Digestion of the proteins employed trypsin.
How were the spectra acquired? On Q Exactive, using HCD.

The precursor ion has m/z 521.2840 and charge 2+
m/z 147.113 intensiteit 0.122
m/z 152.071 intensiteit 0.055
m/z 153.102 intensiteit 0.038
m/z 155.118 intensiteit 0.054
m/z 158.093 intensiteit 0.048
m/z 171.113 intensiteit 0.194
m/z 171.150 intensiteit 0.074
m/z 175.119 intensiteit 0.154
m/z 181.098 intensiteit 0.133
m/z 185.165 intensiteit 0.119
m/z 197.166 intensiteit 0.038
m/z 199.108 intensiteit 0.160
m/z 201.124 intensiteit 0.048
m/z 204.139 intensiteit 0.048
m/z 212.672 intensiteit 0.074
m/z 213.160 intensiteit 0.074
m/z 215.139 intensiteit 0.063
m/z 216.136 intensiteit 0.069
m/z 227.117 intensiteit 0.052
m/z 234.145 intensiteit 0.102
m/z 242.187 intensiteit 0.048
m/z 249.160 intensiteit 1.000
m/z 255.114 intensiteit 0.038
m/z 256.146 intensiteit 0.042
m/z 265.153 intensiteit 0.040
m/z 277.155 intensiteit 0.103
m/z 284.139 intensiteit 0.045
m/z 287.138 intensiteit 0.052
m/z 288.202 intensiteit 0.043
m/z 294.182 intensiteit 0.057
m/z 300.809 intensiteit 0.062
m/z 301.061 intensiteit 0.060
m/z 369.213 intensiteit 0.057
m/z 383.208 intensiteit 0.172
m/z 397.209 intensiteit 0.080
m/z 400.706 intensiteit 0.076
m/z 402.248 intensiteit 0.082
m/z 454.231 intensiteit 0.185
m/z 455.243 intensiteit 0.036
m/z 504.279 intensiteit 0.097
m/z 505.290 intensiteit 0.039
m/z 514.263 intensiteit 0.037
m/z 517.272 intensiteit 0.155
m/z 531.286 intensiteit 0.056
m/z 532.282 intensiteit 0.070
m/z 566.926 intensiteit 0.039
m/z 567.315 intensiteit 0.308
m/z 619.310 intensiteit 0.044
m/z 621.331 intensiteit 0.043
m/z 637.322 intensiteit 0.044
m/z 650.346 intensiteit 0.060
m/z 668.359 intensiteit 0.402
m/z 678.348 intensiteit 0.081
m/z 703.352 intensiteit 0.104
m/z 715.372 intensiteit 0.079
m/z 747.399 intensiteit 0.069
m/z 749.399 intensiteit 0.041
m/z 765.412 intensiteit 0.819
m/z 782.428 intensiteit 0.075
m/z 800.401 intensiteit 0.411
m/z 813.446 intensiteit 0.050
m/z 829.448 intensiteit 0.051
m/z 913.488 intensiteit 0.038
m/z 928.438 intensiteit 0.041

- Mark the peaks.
  - 147.113: y1
- 234.145: y2
- 397.209: y3
- 454.231: y4
- 567.315: y5
- 668.359: y6
- 765.412: y7
- 383.208: y7 2+
- 277.155: b2
- 216.136: y2-H2O
- 650.346: y6-H2O
- 747.399: y7-H2O
- 249.160: a2
- 171.113: internal LG
- 181.098: internal PT-H2O
- 199.108: internal PT
- 215.139: internal TL
- 369.213: internal PTLG
- 619.310: internal PTLGYS

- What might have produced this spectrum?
  YLPTLGYSK
Chance of being right: 99%
Not ruled out: none in contention

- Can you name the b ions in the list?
  b2.

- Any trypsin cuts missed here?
  Count: 0.